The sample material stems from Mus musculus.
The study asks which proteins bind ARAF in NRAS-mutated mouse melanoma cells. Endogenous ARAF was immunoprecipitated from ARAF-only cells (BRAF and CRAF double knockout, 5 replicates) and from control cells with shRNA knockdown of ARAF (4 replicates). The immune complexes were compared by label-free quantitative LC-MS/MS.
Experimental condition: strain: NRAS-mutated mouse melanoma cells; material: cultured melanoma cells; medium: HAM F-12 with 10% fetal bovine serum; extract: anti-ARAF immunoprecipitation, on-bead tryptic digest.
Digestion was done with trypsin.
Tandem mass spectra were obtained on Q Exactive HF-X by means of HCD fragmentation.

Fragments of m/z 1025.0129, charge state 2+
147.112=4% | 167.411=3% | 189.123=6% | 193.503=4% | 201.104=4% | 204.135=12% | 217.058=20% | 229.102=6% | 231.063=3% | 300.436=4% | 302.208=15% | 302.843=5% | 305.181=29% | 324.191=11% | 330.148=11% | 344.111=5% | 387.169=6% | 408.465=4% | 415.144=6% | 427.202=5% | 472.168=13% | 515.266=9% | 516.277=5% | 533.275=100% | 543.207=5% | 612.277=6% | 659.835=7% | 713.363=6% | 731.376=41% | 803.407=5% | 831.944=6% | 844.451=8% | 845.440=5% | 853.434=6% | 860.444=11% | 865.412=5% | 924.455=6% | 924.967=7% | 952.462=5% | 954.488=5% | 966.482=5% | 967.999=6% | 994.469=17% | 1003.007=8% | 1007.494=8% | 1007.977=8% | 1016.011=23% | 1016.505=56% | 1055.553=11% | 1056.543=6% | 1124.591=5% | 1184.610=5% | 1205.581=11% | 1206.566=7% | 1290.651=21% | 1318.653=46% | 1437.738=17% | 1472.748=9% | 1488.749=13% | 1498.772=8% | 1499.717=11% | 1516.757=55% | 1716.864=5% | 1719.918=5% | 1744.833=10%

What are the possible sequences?
NSQGGPAPREPNLPTPMTGK, 99%

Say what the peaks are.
{"147.112": "y1 +K", "204.135": "y2 +G", "305.181": "y3 +T", "533.275": "y5 +PM", "731.376": "y7 +PT", "844.451": "y8 +L", "1055.553": "y10 +PN", "1184.610": "y11 +E", "1437.738": "y13 +PR", "831.944": "y16 2+ +GPA", "1719.918": "y17 +G", "860.444": "y17 2+", "967.999": "y19 2+ +SQ", "387.169": "b4", "612.277": "b7 +GPA", "865.412": "b9 +PR", "994.469": "b10 +E", "1205.581": "b12 +PN", "1318.653": "b13 +L", "659.835": "b13 2+", "1516.757": "b15 +PT", "1744.833": "b17 +PM", "515.266": "y5-H2O", "713.363": "y7-H2O", "1499.717": "b15-NH3", "966.482": "a10", "1290.651": "a13", "1488.749": "a15", "1016.011": "precursor-H2O 2+", "1016.505": "precursor-NH3 2+", "201.104": "int. PM-CO", "229.102": "int. PM", "330.148": "int. TPM", "427.202": "int. PTPM"}

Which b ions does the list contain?
b4, b7, b9, b10, b12, b13, b15 and b17.

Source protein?
Trinucleotide repeat-containing gene 6B protein (Tnrc6b, Q8BKI2), residues 947 to 966.

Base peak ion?
m/z 533.275: y5, the last 5 residues (PMTGK), charge 1+.

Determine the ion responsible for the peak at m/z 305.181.
The annotation at m/z 305.181 is y3, which stands for the last 3 residues (TGK), charge 1+.